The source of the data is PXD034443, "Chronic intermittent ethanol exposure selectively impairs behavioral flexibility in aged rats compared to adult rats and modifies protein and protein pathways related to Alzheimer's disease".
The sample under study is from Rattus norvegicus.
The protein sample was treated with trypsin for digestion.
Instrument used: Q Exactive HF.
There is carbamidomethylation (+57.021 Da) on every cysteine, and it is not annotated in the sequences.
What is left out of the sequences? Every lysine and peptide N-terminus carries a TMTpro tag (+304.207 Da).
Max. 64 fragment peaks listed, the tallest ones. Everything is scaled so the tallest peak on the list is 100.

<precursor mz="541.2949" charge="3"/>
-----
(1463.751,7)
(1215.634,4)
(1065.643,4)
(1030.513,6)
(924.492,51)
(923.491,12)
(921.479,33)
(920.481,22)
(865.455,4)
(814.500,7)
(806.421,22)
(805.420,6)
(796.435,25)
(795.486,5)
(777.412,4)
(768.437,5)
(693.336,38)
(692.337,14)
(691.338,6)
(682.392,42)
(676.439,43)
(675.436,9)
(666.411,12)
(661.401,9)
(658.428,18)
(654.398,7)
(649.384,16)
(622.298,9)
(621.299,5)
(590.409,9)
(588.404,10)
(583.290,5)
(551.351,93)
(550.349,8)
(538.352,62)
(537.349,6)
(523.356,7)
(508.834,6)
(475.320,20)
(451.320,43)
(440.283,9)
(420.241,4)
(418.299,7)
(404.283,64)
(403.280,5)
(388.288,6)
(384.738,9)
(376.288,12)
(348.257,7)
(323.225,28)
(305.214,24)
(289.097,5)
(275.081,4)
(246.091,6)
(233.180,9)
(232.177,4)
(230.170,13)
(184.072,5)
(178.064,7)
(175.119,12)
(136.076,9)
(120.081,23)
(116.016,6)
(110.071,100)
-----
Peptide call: VFMNCQSK
Chance of being right: 0.99
Monoisotopic mass: 1620.8613 Da
Mass error: +1.0 ppm
Matched intensity: 40%
Bonds covered: 7 of 7
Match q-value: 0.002
Measured neutral mass: 1620.863 Da
Assigned peaks:
mz,ion
451.320,y1+ +K
538.352,y2+ +S
666.411,y3+ +Q
404.283,b1+ +V
551.351,b2+ +F
682.392,b3+ +M
796.435,b4+ +N
649.384,y3-NH3+
376.288,a1+
523.356,a2+
654.398,a3+
768.437,a4+
120.081,immonium F
305.214,cleaved tag